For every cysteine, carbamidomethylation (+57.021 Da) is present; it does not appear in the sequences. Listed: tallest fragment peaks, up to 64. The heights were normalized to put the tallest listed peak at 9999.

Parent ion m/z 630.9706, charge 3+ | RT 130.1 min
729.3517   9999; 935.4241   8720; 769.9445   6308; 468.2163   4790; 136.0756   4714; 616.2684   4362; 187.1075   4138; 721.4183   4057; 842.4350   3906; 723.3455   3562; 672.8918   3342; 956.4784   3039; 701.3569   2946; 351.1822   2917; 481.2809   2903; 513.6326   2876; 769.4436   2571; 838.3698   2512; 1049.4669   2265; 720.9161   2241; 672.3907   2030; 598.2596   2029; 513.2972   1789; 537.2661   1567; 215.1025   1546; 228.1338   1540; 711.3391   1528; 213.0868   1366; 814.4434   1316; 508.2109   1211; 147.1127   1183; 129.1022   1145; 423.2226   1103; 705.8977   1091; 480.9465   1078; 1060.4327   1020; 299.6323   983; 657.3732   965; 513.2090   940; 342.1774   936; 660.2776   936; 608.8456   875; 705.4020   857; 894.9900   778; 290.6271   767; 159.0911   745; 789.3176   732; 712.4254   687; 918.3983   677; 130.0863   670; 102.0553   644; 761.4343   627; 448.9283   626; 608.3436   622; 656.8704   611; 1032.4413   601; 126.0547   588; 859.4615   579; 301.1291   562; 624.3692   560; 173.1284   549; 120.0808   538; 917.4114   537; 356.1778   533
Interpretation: EN[Deamidated]RQSIINPDWNFEK, 0.70; alternatively ENRQ[Deamidated]SIINPDWNFEK, 0.20
Protein match: Vesicle-fusing ATPase (NSF, P46459) | Position in protein: 203-217 | Taxon: Homo sapiens
Fragment matches (best match): 102.0553 = a1 | 120.0808 = immonium F | 129.1022 = y1-H2O | 130.0863 = y1-NH3 | 147.1127 = y1 | 159.0911 = immonium W | 213.0868 = internal PD | 228.1338 = internal IN | 299.6323 = b5-H2O^2 | 301.1291 = internal WN | 356.1778 = b6-H2O^2 | 423.2226 = y3 | 468.2163 = y7^2 | 513.2090 = internal NPDW | 537.2661 = y4 | 598.2596 = b5-H2O | 616.2684 = b5 | 660.2776 = internal PDWNF | 701.3569 = a6 | 711.3391 = b6-H2O | 723.3455 = y5 | 729.3517 = b6 | 789.3176 = internal PDWNFE | 814.4434 = a7 | 838.3698 = y6 | 842.4350 = b7 | 917.4114 = y7-H2O | 918.3983 = y7-NH3 | 935.4241 = y7 | 956.4784 = b8 | 1032.4413 = y8-NH3 | 1049.4669 = y8

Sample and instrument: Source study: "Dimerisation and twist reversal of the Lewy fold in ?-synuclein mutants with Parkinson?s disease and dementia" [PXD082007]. The sample was sourced from Homo sapiens. Sarkosyl-insoluble pellets dissolved in hexafluoroisopropanol, dried, reduced/alkylated in urea, digested with Lys-C then trypsin, desalted on C18/Poros R3 stage tips; label-free LC-MS/MS on Q Exactive Plus Orbitrap. Sample conditions: material: brain; extract: sarkosyl-insoluble fraction; clinical group: Parkinson's disease; method: label-free LC-MS/MS, Q Exactive Plus. Peptides were generated by digestion with trypsin. Fragmented using HCD.